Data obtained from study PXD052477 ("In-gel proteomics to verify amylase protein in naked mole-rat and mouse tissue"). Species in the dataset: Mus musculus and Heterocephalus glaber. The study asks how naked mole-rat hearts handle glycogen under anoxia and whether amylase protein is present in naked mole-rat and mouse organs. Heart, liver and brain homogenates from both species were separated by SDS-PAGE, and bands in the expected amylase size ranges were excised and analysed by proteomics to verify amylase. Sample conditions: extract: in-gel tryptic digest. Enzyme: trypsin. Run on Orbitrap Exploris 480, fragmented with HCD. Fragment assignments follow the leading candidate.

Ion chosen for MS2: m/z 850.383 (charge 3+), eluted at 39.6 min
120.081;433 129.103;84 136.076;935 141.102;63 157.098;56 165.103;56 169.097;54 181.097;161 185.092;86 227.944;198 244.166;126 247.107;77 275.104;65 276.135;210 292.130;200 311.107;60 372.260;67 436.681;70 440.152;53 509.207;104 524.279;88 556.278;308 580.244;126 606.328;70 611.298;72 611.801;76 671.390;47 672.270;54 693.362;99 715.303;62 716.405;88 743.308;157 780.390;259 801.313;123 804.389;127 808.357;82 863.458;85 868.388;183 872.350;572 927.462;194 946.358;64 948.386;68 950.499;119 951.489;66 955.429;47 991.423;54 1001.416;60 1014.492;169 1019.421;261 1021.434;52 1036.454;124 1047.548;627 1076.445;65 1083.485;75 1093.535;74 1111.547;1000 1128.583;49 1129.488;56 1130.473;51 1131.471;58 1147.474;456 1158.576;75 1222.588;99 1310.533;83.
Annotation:
y2: 244.166
y3: 372.260
y5: 606.328
y6: 693.362
y7: 780.390
y8: 927.462
y9: 1014.492
y10: 1111.547
y10++: 556.278
b2: 169.097
b5: 580.244
b6: 743.308
b7: 872.350
b8: 1019.421
b9: 1147.474
b10: 1310.533
y1-H2O: 129.103
y8-CH4SO: 863.458
y9-CH4SO: 950.499
y10-CH4SO: 1047.548
y10-H2O: 1093.535
y10-CH4SO++: 524.279
y11-NH3: 1222.588
y11-H2O++: 611.298
b7-CH4SO: 808.357
b8-H2O: 1001.416
b9-CH4SO: 1083.485
a2: 141.102
a8: 991.423
int. PS-CO: 157.098
int. PS: 185.092
int. FQ: 276.135
int. QY: 292.130
int. YM(ox): 311.107
int. M(ox)YE: 440.152
int. PTYM(ox): 509.207
int. PTYM(ox)Y: 672.270
int. PTYM(ox)YE: 801.313
imm. F: 120.081
imm. Y: 136.076
y11-H2O++ 13C: 611.801
Call: APTYM(ox)YEFQYQPSFSSSM(ox)KPK (prob. 95%)
Mods: oxidation on M5 and oxidation on M18 | Calculated mass: 2548.1290 Da | Matched intensity: 81% | Order not shown by the fragments: A1-P2, T3-M5, S17-M18, P20-K21